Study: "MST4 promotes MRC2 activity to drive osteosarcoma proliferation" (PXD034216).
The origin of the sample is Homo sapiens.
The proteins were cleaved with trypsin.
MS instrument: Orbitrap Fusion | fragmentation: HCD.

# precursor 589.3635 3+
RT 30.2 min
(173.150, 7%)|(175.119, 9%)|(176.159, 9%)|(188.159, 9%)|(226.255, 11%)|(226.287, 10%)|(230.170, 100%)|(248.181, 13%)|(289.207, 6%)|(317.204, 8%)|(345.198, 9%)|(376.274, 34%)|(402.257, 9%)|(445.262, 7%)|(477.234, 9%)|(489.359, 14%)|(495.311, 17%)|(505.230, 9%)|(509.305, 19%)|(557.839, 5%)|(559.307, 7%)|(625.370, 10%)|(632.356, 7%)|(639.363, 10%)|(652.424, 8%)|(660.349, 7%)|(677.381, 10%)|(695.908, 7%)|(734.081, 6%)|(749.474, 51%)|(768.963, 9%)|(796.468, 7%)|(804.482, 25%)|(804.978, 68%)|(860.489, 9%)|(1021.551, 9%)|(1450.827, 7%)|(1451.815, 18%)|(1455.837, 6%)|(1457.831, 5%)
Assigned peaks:
376.274: y1 +K(tmt)
489.359: y2 +L
652.424: y3 +Y
749.474: y4 +P
317.204: b1 +(tmt)-S
445.262: b2 +Q
559.307: b3 +N
660.349: b4 +T
509.305: b5^2 +K(tmt)
557.839: b6^2 +P
639.363: b7^2 +Y
695.908: b8^2 +L
289.207: a1
632.356: a4
230.170: whole tag
Proposed peptides:
1. (tmt)-SQNTK(tmt)PYLK(tmt): 0.99
Molecular formula: C72[13C]12H139N16[15N]3O21 | Mass error: -1.1 ppm | Share of listed intensity explained: 48% | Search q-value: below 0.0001 | Source protein: Cytoskeleton-associated protein 2-like (CKAP2L, Q8IYA6) | Position in protein: 31-39 | Species: Homo sapiens | Observed mass: 1765.069 Da